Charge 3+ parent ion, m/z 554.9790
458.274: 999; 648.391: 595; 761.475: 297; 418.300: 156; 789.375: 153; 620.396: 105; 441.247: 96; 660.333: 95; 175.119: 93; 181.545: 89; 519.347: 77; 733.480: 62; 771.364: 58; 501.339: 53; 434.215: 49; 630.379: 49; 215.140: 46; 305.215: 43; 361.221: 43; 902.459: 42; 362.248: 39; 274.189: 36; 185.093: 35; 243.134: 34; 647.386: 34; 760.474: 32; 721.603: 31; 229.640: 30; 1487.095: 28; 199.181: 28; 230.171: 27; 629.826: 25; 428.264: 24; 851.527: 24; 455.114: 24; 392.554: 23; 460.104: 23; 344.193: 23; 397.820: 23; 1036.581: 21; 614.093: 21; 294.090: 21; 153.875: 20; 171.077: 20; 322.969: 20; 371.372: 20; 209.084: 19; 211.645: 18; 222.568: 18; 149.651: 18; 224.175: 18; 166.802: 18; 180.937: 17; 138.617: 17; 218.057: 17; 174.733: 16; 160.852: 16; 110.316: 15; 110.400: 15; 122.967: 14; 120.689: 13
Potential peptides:
1. [+304.2071]-LTELLESDPSVR (near certain, 99%)
Monoisotopic mass: 1661.9161 Da | Share of listed intensity explained: 78%
Annotation:
- y1, 175.119
- y2, 274.189
- y3, 361.221
- y4, 458.274
- y4^2+, 229.640
- y6, 660.333
- y7, 789.375
- y8, 902.459
- b1, 418.300
- b2, 519.347
- b3, 648.391
- b4, 761.475
- y3-17, 344.193
- y4-17, 441.247
- y7-18, 771.364
- b2-18, 501.339
- b3-18, 630.379
- a3, 620.396
- a4, 733.480
- int PS, 185.093
- int EL-28, 215.140
- int EL, 243.134
- tag ion, 305.215

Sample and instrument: The analysed material came from Mus musculus. Cortex synaptic (Triton-insoluble) fraction; urea/thiourea extraction, barocycler trypsin digestion, TMTpro 16plex labelling, high-pH reversed-phase fractionation with concatenation; nanoLC C18 on Orbitrap Eclipse with FAIMS (CV -45/-60/-75), HCD MS2. Recorded for this sample: strain: Ts65Dn x B6C3F1 offspring; material: cerebral cortex synaptic fraction; extract: Triton-insoluble synaptic fraction. Proteolysis was carried out with trypsin.